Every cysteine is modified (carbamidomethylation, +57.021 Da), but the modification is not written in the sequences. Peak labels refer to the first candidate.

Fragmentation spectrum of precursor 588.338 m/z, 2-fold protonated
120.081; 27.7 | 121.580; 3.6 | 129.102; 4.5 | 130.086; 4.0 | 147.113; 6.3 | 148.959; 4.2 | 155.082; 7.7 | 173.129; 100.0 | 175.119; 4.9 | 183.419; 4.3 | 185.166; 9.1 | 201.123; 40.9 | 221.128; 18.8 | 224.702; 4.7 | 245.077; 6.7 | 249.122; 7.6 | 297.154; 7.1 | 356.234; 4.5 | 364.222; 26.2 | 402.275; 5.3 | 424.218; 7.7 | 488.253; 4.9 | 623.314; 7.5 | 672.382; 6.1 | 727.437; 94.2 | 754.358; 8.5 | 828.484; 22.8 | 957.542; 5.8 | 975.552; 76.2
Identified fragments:
147.11,y1 +K
402.28,y4 +AAL
727.44,y7 +PEV
364.22,y7++
828.48,y8 +T
975.55,y9 +F
201.12,b2 +SI
129.10,y1-H2O
130.09,y1-NH3
957.54,y9-H2O
173.13,a2
221.13,internal-FT-CO
249.12,internal-FT
120.08,immonium F
Possible peptides:
1. SIFTPEVAALK	99%
Modified residues: none
Bond coverage: 5 of 10
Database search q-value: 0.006
Residues the ladder does not order: S1-I2, P5-V7, A8-L10

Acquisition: The study covers Spodoptera frugiperda and Trichoplusia ni. The protease used was trypsin. The software merged each recognised isotope cluster into one peak at charge 1.